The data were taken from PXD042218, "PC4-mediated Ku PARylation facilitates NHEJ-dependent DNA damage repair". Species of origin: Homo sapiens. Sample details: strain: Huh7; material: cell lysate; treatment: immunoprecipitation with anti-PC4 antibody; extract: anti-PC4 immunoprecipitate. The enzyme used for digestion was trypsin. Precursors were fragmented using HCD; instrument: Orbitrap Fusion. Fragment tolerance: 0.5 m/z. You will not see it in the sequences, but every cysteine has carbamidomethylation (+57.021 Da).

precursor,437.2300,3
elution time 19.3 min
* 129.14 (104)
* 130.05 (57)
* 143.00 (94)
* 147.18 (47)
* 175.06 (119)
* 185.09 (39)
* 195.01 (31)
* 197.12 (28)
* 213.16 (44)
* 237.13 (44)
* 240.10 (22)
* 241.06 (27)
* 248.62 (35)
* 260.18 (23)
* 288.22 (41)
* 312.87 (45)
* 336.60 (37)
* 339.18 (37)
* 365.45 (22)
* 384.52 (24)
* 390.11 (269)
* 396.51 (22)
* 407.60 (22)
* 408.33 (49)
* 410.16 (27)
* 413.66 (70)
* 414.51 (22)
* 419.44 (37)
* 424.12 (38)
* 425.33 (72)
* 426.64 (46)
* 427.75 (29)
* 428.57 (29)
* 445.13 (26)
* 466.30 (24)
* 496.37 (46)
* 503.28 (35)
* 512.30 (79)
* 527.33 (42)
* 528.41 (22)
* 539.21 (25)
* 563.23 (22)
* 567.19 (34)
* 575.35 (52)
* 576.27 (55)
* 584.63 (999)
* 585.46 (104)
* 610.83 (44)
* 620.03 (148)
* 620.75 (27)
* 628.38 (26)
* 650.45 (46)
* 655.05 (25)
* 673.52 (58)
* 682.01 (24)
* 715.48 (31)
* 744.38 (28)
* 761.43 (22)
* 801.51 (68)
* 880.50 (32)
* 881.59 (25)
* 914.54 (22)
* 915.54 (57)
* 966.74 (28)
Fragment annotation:
* 143.00 = b2
* 175.06 = y1
* 240.10 = b3
* 288.22 = y2
* 390.11 = y9^3
* 425.33 = y3
* 512.30 = y4
* 584.63 = y9^2
* 620.03 = y10^2
* 801.51 = y6
* 914.54 = y7
Best hit: AAPRIECSHIR
Confidence in the match: firm, 99%
Close rivals: none in contention
Modifications: only the fixed ones; Monoisotopic mass: 1308.6721 Da; Precursor mass error: -3.0 ppm; Share of listed intensity explained: 49%; Bond coverage: 9 of 10; From protein: Nucleolar protein 16 (NOP16, Q9Y3C1); Position in protein: 30-40; Taxon: Homo sapiens